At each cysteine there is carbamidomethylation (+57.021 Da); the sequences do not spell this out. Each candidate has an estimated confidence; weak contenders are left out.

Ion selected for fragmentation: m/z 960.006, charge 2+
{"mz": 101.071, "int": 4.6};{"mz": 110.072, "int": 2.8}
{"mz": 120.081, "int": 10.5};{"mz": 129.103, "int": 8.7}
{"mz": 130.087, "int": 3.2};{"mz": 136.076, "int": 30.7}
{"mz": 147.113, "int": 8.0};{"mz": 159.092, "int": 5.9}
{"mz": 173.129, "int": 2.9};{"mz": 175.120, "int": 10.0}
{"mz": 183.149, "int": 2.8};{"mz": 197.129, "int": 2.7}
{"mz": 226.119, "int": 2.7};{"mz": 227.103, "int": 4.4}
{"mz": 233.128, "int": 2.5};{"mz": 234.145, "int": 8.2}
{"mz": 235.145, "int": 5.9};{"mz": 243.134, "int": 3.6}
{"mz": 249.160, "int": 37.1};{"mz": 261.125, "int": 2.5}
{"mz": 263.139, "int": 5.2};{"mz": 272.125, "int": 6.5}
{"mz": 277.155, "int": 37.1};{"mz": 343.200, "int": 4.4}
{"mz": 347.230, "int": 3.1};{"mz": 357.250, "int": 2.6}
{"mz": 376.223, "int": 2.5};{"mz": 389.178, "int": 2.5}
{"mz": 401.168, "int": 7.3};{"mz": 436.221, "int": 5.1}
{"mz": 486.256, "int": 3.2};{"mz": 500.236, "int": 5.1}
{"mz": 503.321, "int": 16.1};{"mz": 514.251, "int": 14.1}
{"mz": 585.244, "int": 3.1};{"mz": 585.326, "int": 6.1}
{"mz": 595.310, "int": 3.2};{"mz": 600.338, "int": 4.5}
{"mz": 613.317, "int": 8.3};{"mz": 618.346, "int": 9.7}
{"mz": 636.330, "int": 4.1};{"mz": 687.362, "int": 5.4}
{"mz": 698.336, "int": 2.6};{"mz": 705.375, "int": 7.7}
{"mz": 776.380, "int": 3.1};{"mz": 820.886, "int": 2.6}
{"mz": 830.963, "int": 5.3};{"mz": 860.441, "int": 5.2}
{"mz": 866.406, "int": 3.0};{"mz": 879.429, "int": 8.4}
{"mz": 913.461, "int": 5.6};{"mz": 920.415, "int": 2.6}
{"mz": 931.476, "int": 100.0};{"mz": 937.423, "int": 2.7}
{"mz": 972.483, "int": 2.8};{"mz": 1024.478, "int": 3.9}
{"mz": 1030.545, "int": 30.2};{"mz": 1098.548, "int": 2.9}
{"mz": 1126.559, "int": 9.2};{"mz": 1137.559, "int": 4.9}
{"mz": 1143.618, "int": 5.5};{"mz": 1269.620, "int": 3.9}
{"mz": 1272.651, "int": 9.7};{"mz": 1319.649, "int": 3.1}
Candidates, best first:
  YIVDGVEIVPESN(+0.98)GVLSK [secure]
Mods: deamidation on N13 | Elemental formula: C86H139N19O30 | Explained intensity: 65% | Bond coverage: 11 of 17 | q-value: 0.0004 | Protein: Uncharacterized protein (Tb11.01.8770, Q380Y7) | Organism: Trypanosoma brucei | Observed mass: 1917.997 Da
Identified fragments: y1 at 147.11; y2 at 234.15; y3 at 347.23; y5 at 503.32; y6 at 618.35; y7 at 705.38; y9 at 931.48; y10 at 1030.55; y11 at 1143.62; b2 at 277.16; b3 at 376.22; b7 at 776.38; y1-H2O at 129.10; y1-NH3 at 130.09; y6-H2O at 600.34; y7-H2O at 687.36; y9-H2O at 913.46; a2 at 249.16; int. VP at 197.13; int. PE at 227.10; int. EI at 243.13; int. VDG at 272.13; int. DGVE at 401.17; immonium Y at 136.08

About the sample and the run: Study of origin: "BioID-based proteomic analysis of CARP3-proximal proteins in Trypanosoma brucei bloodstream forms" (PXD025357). Biological source: Trypanosoma brucei. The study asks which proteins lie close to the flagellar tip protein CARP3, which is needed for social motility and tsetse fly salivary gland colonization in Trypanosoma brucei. Digestion enzyme: trypsin. The instrument in this experiment was Q Exactive. Charge deconvolution was applied to those fragments whose charge was readable.